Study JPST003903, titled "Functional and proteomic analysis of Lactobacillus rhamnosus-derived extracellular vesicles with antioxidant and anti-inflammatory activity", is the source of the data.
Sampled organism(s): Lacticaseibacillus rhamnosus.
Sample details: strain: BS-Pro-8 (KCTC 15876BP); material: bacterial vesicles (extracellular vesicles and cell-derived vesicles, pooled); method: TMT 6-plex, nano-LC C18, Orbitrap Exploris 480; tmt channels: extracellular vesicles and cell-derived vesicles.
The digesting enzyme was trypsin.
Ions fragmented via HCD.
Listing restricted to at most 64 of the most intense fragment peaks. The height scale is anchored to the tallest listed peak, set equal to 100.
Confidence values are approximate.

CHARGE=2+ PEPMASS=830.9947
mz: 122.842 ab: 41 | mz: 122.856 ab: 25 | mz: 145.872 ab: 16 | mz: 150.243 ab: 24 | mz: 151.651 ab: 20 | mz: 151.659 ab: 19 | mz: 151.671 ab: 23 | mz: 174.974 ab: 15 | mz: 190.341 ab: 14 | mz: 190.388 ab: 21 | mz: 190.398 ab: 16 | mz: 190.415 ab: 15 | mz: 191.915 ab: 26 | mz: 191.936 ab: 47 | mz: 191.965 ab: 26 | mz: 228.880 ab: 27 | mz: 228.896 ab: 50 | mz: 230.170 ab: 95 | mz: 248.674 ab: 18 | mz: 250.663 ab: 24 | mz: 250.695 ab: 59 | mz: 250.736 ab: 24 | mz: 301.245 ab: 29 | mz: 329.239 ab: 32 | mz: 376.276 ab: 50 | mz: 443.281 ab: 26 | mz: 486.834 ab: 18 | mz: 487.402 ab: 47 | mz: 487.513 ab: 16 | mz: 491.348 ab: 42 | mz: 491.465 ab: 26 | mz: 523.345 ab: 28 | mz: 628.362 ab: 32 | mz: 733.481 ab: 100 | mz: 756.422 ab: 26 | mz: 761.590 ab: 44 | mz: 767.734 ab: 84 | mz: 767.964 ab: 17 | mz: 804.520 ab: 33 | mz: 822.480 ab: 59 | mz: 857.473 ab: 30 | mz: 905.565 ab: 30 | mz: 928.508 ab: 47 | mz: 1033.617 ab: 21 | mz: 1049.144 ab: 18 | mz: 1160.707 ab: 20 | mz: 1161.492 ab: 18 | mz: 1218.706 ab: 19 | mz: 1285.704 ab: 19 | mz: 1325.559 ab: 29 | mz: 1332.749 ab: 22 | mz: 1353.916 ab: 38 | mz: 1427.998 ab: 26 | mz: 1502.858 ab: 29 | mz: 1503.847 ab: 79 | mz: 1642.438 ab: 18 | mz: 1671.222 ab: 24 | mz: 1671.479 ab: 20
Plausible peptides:
  [TMT6plex]-VNGQQTAPLFK[TMT6plex] (0.99)
Theoretical neutral mass: 1659.9714 Da | Precursor error: +2.1 ppm | Matched intensity: 38% | Source protein: Glutathione peroxidase (CYJ91_04915, A0A0E3CPV1) | Location: 96-106 | Organism: Lacticaseibacillus rhamnosus | Measured neutral mass: 1659.975 Da | Stretches of unproven order: G3-Q4, P8-L9
Fragment assignments:
733.481 y4+
230.170 intact tag
822.480 precursor-NH3++
376.276 y1+
928.508 b7+
804.520 y5+
628.362 b4+
329.239 b1+
905.565 y6+
857.473 b6+
301.245 a1+
523.345 y2+
756.422 b5+
443.281 b2+
1332.749 y10+
1033.617 y7+
1218.706 y9+
1285.704 b10+